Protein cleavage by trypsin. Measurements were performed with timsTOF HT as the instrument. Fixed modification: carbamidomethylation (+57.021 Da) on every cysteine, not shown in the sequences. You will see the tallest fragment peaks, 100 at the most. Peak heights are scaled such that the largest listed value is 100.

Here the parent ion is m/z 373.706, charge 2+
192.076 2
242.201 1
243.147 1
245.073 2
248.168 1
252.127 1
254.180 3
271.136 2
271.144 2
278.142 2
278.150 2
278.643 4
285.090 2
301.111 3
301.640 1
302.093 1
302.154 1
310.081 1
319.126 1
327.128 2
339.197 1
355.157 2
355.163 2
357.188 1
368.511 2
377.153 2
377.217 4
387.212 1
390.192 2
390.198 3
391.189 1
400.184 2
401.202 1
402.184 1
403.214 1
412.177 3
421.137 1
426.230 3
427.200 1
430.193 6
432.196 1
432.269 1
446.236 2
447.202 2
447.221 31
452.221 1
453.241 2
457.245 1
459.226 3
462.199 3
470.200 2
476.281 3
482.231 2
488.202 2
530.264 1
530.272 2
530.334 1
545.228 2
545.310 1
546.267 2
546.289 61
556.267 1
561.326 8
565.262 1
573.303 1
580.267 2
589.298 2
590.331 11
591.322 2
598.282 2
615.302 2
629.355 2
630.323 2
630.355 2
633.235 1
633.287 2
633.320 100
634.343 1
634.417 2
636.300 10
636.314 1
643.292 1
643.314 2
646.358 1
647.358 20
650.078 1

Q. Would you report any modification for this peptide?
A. No, nothing to report.

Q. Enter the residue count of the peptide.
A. 7 residues long.

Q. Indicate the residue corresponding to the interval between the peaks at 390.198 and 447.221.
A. It works out to 57.023, which fits glycine (G) (residue mass 57.021).

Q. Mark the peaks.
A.
390.20,y3 +NEK
447.22,y4 +G
546.29,y5 +V
633.32,y6 +S
430.19,y4-NH3
615.30,y6-H2O
339.20,b4-H2O
453.24,b5-H2O
400.18,internal-VGNE

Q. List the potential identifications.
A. LSVGNEK (85%); else something else (15%)

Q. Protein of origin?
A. Elongation factor 2 (NEF87_001175, A0ABY6HN09), residues 141 to 147.